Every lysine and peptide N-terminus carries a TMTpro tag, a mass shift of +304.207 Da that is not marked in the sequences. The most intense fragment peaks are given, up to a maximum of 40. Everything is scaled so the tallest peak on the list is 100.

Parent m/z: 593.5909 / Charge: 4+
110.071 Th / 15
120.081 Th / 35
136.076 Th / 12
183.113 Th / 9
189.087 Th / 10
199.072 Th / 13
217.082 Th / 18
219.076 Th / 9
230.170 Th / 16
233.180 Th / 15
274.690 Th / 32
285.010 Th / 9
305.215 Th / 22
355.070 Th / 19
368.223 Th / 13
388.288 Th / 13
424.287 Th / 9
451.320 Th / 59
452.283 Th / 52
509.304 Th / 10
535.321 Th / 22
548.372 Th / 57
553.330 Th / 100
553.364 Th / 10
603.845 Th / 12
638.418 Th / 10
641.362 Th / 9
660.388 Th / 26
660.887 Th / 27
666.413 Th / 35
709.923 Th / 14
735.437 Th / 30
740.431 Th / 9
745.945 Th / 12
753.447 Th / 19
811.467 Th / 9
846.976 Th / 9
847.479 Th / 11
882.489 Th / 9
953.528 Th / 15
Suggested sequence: FTISEAVLERLEMPK
Confidence in the match: confident
Theoretical neutral mass: 2370.3478 Da
Mass error: -5.6 ppm
Intensity explained: 78%
Bond coverage: 11 of 14
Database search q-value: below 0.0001
Protein match: LIM and calponin homology domains-containing protein 1 (LIMCH1, Q9UPQ0)
Location: 450-464
Order not shown by the fragments: E9-E12
Fragment ions:
110.071 Th / 15 (unknown)
120.081 Th / 35 (Imm-F)
136.076 Th / 12 (unknown)
183.113 Th / 9 (unknown)
189.087 Th / 10 (int(SE-CO))
199.072 Th / 13 (int(SE-H2O))
217.082 Th / 18 (int(SE))
219.076 Th / 9 (unknown)
230.170 Th / 16 (unknown)
233.180 Th / 15 (unknown)
274.690 Th / 32 (y(2)^2+)
285.010 Th / 9 (unknown)
305.215 Th / 22 (intact tag)
355.070 Th / 19 (unknown)
368.223 Th / 13 (unknown)
388.288 Th / 13 (unknown)
424.287 Th / 9 (a(1))
451.320 Th / 59 (y(1))
452.283 Th / 52 (b(1))
509.304 Th / 10 (unknown)
535.321 Th / 22 (b(2)-H2O)
548.372 Th / 57 (y(2))
553.330 Th / 100 (b(2))
553.364 Th / 10 (unknown)
603.845 Th / 12 (y(7)^2+)
638.418 Th / 10 (a(3))
641.362 Th / 9 (unknown)
660.388 Th / 26 (y(8)^2+)
660.887 Th / 27 (y(8)^2+ M+1)
666.413 Th / 35 (b(3))
709.923 Th / 14 (y(9)^2+)
735.437 Th / 30 (b(4)-H2O)
740.431 Th / 9 (unknown)
745.945 Th / 12 (unknown)
753.447 Th / 19 (b(4))
811.467 Th / 9 (unknown)
846.976 Th / 9 (b(12)^2+)
847.479 Th / 11 (b(12)^2+ M+1)
882.489 Th / 9 (b(5))
953.528 Th / 15 (b(6))

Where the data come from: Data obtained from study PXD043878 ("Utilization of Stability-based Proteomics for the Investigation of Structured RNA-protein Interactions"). Taxonomy: Homo sapiens. Experimental condition: strain: LNCaP; material: nuclear lysate. The digestion used trypsin. These are HCD spectra acquired on Orbitrap Exploris 480.